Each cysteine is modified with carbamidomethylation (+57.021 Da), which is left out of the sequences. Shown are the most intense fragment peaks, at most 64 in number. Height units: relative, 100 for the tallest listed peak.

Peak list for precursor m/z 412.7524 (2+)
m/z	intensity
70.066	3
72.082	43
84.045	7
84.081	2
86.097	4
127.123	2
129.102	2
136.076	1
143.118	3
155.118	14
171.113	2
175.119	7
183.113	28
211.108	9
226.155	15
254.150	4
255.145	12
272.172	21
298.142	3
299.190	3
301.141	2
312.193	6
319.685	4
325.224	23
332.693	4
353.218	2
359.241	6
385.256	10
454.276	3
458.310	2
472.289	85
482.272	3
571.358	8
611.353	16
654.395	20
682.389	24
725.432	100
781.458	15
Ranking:
#1 (-17.03)-QIKSPLR: 0.70
#2 (-17.03)-QIKSLPR: 0.10
The order of two neighbouring residues is in doubt.
Measured neutral mass: 823.490 Da
Peak annotations for the leading candidate:
70.066	3	imm(P)
72.082	43	?
84.045	7	a1
84.081	2	imm(K-NH3)
86.097	4	imm(L/I)
127.123	2	?
129.102	2	?
136.076	1	?
143.118	3	?
155.118	14	?
171.113	2	?
175.119	7	y1
183.113	28	?
211.108	9	?
226.155	15	?
254.150	4	?
255.145	12	?
272.172	21	?
298.142	3	?
299.190	3	?
301.141	2	?
312.193	6	?
319.685	4	?
325.224	23	a3
332.693	4	?
353.218	2	b3
359.241	6	?
385.256	10	y3
454.276	3	y4-H2O
458.310	2	?
472.289	85	y4
482.272	3	?
571.358	8	?
611.353	16	?
654.395	20	?
682.389	24	?
725.432	100	?
781.458	15	?

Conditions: Biological source: Verticillium dahliae JR2. Sample details: strain: JR2; material: mycelium; medium: potato dextrose medium; time: 72 h growth; extract: GFP-Trap affinity pull-down. Cleavage enzyme: trypsin. Instrument: Q Exactive HF. Peaks come from MaxQuant's processed lists, in which most multiply charged fragments are given as 1+.